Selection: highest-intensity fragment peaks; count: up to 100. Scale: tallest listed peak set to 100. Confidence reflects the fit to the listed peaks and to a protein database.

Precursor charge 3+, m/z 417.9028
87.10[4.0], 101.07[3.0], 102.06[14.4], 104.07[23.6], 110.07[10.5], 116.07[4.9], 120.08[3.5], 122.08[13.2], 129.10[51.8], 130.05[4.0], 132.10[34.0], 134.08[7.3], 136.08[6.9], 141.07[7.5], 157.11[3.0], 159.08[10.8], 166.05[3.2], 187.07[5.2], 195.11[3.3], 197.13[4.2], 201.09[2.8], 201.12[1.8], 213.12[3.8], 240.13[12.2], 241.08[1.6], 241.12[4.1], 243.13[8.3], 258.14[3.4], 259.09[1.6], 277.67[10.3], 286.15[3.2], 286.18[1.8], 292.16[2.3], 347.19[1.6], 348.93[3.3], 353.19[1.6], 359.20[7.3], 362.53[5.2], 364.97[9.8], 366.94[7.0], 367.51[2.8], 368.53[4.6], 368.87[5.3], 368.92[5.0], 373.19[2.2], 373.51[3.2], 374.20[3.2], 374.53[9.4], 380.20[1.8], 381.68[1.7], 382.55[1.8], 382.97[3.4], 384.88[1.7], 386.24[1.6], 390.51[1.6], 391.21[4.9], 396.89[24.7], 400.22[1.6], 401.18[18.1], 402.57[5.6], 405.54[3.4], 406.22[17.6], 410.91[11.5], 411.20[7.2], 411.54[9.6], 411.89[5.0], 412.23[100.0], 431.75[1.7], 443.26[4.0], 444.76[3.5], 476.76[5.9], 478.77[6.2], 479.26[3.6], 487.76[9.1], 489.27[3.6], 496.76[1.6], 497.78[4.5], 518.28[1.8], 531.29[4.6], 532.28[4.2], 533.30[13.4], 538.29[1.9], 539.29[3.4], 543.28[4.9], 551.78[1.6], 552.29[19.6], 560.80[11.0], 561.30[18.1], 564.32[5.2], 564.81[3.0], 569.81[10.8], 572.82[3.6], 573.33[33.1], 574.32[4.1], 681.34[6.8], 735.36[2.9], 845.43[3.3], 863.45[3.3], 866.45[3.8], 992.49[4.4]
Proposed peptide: KEKGKYKEEL [99%]
Modifications: none
Formula: C56H94N14O18
Backbone bonds with an ion: 7 of 9
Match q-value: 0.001
Source protein: Ribosomal protein uL24-like (RPL26L1, Q9UNX3)
Protein positions: 130-139
Peak labels:
102.06: immonium E
132.10: y1
136.08: immonium Y
240.13: b2-H2O
241.12: b2-NH3
243.13: y2-H2O
258.14: b2
277.67: b5-NH3(2+)
286.18: b5(2+)
359.20: b6-NH3(2+)
386.24: b3
411.89: prec-H2O(3+)
412.23: prec-NH3(3+)
431.75: b7(2+)
443.26: b4
487.76: b8-NH3(2+)
489.27: y8-NH3(2+)
497.78: y8(2+)
518.28: y4
552.29: b9-NH3(2+)
560.80: b9(2+)
681.34: y5
866.45: y7

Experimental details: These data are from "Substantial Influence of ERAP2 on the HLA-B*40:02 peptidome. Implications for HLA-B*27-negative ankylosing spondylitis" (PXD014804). The sample is from Homo sapiens. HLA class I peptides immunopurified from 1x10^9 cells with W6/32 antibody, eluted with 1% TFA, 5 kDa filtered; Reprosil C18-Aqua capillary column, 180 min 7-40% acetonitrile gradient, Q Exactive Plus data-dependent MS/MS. Sample details: strain: HMy2.C1R transfected with HLA-B*40:02; material: B lymphoblastoid cells; extract: HLA class I-bound peptides (W6/32 immunoaffinity, acid elution). No protease step here; the peptides were measured undigested. Ion dissociation was performed by HCD.